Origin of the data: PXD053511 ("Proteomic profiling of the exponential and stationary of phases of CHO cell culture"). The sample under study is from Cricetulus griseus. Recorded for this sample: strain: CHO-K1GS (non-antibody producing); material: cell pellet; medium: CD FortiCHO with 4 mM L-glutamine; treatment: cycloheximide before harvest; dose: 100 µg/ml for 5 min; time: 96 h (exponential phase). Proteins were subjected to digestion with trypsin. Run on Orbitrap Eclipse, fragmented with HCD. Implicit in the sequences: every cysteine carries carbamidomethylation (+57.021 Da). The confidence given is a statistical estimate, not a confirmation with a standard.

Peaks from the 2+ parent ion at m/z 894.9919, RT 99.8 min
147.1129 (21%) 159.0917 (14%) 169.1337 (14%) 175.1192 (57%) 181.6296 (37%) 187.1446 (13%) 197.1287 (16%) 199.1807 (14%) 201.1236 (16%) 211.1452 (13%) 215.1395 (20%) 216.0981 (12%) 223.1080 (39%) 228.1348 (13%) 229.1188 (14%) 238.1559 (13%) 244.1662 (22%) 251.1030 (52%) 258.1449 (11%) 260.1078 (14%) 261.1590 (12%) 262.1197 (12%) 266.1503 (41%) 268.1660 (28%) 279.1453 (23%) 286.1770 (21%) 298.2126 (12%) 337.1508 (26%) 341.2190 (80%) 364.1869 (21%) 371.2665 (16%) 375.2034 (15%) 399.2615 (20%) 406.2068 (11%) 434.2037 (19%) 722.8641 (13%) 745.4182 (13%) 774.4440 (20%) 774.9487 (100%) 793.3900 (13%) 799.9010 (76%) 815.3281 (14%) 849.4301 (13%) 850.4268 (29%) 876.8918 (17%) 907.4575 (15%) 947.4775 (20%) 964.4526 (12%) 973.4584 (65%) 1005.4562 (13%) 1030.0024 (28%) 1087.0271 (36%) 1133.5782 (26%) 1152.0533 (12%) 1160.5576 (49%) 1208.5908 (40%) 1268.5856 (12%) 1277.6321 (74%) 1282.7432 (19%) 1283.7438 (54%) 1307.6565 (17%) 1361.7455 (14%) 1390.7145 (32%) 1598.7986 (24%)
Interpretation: LTALLGSGLNCLGSWVK
P(correct): 0.90
Close rivals: none
Modified residues: only the fixed ones; Monoisotopic mass: 1787.9604 Da; Share of listed intensity explained: 19%; Bond coverage: 7 of 16; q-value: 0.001; Source protein: Choline/ethanolamine transporter FLVCR1 (Flvcr1, A0A8C2MU85); Stretches of unproven order: L1-T2, G6-S7, G8-N10, C11-V16
Ions assigned: y12 (1277.6321), y13 (1390.7145), b3-H2O (268.1660), y10 (1133.5782), y1 (147.1129), b3 (286.1770), b4 (399.2615), b2 (215.1395), a4 (371.2665), b2-H2O (197.1287), immonium W (159.0917), a2 (187.1446), y7 (849.4301)